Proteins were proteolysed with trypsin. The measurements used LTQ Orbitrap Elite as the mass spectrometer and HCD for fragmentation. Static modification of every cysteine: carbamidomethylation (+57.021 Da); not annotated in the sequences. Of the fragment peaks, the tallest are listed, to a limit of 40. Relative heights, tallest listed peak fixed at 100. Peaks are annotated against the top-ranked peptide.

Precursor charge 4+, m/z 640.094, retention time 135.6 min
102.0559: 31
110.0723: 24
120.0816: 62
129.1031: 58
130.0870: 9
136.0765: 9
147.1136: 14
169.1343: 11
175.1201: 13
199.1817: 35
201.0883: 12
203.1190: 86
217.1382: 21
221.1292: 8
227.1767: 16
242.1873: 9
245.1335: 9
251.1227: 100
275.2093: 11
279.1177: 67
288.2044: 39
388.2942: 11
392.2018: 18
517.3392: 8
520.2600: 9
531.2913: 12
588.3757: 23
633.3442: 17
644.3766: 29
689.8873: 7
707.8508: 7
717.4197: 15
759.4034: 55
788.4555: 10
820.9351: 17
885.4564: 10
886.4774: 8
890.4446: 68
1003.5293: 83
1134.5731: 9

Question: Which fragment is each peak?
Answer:
147.1136 → y1 +K
275.2093 → y2 +K
388.2942 → y3 +L
517.3392 → y4 +E
588.3757 → y5 +A
717.4197 → y6 +E
788.4555 → y7 +A
227.1767 → b2 +IL
633.3442 → b11^2
689.8873 → b12^2 +I
820.9351 → b14^2 +FD
885.4564 → b15^2 +E
129.1031 → y1-H2O
130.0870 → y1-NH3
199.1817 → a2
102.0559 → immonium E
110.0723 → immonium H
120.0816 → immonium F

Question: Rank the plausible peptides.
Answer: ILSTKDEVLHEIFDEAEAELKK [confident, 99%]